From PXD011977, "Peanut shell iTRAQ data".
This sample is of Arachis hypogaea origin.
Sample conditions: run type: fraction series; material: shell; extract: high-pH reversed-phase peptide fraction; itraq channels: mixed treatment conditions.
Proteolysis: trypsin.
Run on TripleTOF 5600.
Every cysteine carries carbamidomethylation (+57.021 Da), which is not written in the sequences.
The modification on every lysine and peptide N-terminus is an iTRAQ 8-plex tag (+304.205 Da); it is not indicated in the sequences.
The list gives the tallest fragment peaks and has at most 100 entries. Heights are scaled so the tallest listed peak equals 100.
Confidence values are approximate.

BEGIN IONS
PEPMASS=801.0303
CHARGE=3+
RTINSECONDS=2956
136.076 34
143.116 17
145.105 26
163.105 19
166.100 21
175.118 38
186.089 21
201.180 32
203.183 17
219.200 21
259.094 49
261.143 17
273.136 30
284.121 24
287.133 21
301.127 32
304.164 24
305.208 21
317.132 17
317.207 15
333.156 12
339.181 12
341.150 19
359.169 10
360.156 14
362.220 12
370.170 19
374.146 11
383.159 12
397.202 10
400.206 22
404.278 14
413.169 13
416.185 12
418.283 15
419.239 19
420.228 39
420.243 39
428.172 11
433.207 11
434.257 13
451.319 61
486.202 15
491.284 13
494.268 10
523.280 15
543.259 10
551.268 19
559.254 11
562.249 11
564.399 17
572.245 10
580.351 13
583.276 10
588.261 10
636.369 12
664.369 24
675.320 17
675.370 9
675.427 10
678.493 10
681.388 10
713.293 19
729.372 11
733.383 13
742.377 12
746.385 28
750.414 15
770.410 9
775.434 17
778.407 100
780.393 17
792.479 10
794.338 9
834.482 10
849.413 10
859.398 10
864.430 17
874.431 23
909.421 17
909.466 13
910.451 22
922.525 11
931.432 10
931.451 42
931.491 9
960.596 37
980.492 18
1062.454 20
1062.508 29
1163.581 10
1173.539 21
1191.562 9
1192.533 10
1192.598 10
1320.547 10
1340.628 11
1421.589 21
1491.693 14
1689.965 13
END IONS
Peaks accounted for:
| m/z | ion |
|---|---|
| 175.118 | y1 |
| 304.164 | y2 |
| 433.207 | y3 |
| 562.249 | y4 |
| 746.385 | y6 |
| 874.431 | y7 |
| 931.451 | y8 |
| 1062.508 | y9 |
| 420.243 | b1 |
| 664.369 | b3 |
| 778.407 | b4 |
| 909.466 | b5 |
| 980.492 | b6 |
| 287.133 | y2-NH3 |
| 416.185 | y3-NH3 |
| 1173.539 | y10-H2O |
| 523.280 | a2 |
| 636.369 | a3 |
| 750.414 | a4 |
| 317.132 | int. NMA |
Interpretation: DMLNMATEEMGQAIEEER
Confidence in the match: low
Next best: DMINMATEEMGQAIEEER (low)
Neutral mass: 2400.069 Da